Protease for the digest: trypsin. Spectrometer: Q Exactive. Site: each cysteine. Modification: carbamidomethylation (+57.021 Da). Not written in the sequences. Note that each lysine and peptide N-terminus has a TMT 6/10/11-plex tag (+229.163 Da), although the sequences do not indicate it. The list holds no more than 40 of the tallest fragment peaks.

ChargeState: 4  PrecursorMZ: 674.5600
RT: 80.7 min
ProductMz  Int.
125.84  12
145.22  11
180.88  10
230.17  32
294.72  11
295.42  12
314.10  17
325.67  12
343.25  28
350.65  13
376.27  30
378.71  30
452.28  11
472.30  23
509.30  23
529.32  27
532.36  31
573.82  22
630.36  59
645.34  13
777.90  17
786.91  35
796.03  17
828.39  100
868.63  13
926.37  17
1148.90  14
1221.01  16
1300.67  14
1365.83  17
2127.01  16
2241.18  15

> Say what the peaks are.
y1 (376.27), y3 (532.36), y7²⁺ (509.30), y8²⁺ (573.82), y9²⁺ (630.36), b1 (343.25), b2 (472.30), b3 (529.32), b6 (926.37), y12-H3PO4²⁺ (786.91), b6-H3PO4 (828.39), intact tag (230.17)

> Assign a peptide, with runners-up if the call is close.
LEGDS(+79.97)DVDS(+79.97)ELEDRVDGVK
Estimated confidence: 0.99
Other contenders: nothing close

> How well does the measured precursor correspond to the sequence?
Since the calculated m/z is 674.5593, the error works out to +1.1 ppm.